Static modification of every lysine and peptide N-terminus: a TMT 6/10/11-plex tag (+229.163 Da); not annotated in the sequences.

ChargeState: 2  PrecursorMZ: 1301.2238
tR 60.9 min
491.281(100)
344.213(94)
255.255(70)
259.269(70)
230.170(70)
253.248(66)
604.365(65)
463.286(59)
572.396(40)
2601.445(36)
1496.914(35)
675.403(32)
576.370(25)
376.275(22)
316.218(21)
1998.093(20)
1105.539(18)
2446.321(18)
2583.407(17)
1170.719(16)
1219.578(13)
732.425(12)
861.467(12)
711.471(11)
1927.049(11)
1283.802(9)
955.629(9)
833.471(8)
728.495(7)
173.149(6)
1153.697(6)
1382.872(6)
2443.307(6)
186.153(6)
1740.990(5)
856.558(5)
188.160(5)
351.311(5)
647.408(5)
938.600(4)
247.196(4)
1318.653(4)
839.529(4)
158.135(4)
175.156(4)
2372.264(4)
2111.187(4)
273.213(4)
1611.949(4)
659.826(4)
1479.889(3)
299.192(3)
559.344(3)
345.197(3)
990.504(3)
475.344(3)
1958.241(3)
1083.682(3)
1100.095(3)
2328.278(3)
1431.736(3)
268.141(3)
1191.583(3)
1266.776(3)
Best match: NFLAGEEDNVISQVQRPVK
Posterior probability: 99%
Molecular formula: C109[13C]8H191N29[15N]2O35
Precursor mass error: +0.1 ppm
Explained intensity: 72%
Bond coverage: 18 of 18
Protein match: Vicilin 47k (vc-2, D3VNE2)
Protein positions: 388-406
Assignments:
- 491.281: b2
- 344.213: b1
- 230.170: tag ion
- 604.365: b3
- 463.286: a2
- 572.396: y3
- 2601.445: precursor
- 1496.914: y11
- 675.403: b4
- 576.370: a3
- 376.275: y1
- 316.218: a1
- 1998.093: y16
- 1105.539: b8
- 1170.719: y8
- 1219.578: b9
- 732.425: b5
- 861.467: b6
- 711.471: y4-17
- 1927.049: y15
- 1283.802: y9
- 955.629: y6
- 833.471: a6
- 728.495: y4
- 1153.697: y8-17
- 1382.872: y10
- 1740.990: y13
- 856.558: y5
- 647.408: a4
- 938.600: y6-17
- 1318.653: b10
- 839.529: y5-17
- 2111.187: y17
- 1611.949: y12
- 1479.889: y11-17
- 990.504: b7
- 475.344: y2
- 1083.682: y7
- 1431.736: b11
- 1191.583: a9
- 1266.776: y9-17

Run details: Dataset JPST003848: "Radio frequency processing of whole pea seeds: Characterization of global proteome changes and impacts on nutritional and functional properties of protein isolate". The origin of the sample is Lathyrus oleraceus subsp. oleraceus. The digest was prepared with trypsin. The peptides were measured on Q Exactive.